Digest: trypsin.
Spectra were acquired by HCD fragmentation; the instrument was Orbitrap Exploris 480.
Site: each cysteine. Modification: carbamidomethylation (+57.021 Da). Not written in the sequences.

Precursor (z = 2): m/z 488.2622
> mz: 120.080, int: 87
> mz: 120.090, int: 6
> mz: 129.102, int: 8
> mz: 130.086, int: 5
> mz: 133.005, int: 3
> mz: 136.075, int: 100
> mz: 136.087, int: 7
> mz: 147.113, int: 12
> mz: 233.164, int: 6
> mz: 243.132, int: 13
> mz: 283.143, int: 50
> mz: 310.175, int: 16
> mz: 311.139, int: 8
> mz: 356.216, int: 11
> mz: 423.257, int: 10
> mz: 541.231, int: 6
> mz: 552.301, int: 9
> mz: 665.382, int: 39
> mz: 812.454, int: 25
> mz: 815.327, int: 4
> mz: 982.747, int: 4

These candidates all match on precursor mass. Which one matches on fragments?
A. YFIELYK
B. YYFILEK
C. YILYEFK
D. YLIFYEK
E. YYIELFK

A; YFIELYK. Count of matched b and y ions: 7 for A, 2 for B, 2 for C, 2 for D and 2 for E.

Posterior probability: 0.99
Peak identities: 120.08 = imm(F), 129.10 = y1-H2O, 130.09 = y1-NH3, 136.08 = imm(Y), 147.11 = y1, 243.13 = internal IE, 283.14 = a2, 310.18 = y2, 311.14 = b2, 356.22 = internal IEL, 423.26 = y3, 552.30 = y4, 665.38 = y5, 812.45 = y6